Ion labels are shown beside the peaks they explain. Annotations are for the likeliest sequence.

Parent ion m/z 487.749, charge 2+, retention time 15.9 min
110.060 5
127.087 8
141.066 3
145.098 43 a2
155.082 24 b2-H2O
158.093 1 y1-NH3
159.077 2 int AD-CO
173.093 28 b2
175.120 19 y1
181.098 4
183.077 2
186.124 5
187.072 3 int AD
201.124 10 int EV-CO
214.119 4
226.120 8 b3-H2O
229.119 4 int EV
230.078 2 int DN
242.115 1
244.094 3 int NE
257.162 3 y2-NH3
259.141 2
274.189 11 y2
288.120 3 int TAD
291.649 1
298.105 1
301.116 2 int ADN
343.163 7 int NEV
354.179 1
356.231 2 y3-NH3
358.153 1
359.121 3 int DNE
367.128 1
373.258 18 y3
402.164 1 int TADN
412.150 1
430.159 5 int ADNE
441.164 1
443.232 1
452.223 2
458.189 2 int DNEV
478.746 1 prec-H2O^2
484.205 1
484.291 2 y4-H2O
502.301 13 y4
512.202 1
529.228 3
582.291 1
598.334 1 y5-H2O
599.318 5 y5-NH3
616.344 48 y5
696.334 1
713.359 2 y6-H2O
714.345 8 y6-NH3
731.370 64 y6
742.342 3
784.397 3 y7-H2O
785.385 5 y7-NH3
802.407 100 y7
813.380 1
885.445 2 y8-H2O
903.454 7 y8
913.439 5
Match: ATADNEVVR [99%]
Calculated mass: 973.4829 Da | Explained intensity: 89% | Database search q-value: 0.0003 | Observed mass: 973.483 Da

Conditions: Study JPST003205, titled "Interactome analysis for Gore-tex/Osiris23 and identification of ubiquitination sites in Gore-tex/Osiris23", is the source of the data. Organism(s): Drosophila melanogaster. The study asks how the ER protein Gore-tex/Osiris23 (Gox) drives nanopore formation in Drosophila olfactory hair cuticle through ER-phagy and endocytosis. Affinity purification mass spectrometry of tagged Gox expressed in S2 cells was used to find interacting proteins, and a PTM analysis mapped Gox ubiquitination sites. The sample: strain: Schneider 2 (S2) cells; material: cultured cells; medium: Sf-900II serum-free medium. Protease: trypsin.